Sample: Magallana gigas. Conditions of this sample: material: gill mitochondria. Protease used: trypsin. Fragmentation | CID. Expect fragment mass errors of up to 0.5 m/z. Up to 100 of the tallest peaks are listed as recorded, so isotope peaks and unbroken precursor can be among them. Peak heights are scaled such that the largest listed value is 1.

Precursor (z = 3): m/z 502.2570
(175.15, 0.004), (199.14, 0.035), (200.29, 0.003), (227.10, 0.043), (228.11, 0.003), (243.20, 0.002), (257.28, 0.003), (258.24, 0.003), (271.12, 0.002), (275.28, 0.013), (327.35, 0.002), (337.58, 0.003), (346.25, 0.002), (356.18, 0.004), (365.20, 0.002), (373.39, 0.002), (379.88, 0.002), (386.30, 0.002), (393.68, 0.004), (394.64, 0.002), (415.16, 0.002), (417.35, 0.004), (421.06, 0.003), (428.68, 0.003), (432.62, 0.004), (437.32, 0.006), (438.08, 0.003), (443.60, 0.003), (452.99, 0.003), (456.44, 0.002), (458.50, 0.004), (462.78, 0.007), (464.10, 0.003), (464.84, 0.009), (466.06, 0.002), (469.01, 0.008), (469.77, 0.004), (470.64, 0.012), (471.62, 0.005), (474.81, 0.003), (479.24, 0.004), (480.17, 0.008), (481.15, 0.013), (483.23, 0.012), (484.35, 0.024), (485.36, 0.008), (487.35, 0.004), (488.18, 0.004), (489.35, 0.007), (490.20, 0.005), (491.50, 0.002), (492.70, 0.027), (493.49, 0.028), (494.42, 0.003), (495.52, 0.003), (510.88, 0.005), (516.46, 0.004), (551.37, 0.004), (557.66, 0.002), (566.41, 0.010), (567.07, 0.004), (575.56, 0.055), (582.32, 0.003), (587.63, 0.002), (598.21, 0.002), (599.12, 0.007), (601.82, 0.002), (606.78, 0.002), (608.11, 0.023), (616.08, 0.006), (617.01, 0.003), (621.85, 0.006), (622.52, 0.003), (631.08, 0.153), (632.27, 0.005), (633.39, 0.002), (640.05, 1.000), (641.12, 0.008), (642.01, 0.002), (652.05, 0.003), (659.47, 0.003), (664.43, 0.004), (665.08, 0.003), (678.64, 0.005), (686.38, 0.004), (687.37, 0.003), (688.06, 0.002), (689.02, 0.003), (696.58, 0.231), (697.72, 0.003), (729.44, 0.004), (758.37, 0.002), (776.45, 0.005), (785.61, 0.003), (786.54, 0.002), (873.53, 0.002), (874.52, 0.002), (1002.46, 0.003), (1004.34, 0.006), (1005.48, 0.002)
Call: ILEEM(ox)SGPEVEKK (prob. 90%)
Mods: oxidation on M5; Elemental formula: C64H109N15O24S; Precursor error: +0.1 ppm; Matched intensity: 78%; Measured neutral mass: 1503.749 Da
Marked peaks:
ion	m/z
a2	199.14
b2	227.10
b9-H2O 2+	492.70
y10 2+	575.56
y11-H2O 2+	631.08
y11 2+	640.05
y12 2+	696.58